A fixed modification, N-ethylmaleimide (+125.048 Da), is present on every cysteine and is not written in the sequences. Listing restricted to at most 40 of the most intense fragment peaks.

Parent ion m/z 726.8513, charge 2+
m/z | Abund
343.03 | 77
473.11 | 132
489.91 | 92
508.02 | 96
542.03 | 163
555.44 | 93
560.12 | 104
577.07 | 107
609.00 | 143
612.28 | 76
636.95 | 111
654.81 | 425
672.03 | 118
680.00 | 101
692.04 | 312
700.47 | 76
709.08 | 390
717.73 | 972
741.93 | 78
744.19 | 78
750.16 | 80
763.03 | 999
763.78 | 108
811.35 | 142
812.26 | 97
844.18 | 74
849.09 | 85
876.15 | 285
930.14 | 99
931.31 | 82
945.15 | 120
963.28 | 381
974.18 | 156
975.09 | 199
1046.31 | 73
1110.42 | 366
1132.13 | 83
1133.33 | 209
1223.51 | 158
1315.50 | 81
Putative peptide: QTIFSIADNDSNK
Confidence: confident, 99%
Mods: none
Calculated mass: 1451.6892 Da
Share of listed intensity explained: 57%
Bond coverage: 5 of 12
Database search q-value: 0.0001
Identified fragments:
b(3) 343.03
b(4)-NH3 473.11
b(4) 489.91
y(10)^2+ 555.44
b(5)-NH3 560.12
y(5) or b(5) 577.07
y(11)^2+ 612.28
y(6) 692.04
prec-H2O^2+ 717.73
b(7)-NH3 744.19
y(7) 763.03
y(8) or b(8) 876.15
y(9)-H2O 945.15
y(9) 963.28
y(10) 1110.42
y(11) 1223.51

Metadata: Enzyme used for proteolysis: trypsin. Peptides were fragmented with CID and the spectra were recorded on Orbitrap Fusion Lumos. Low-resolution MS/MS; allow 0.5 m/z on fragment masses.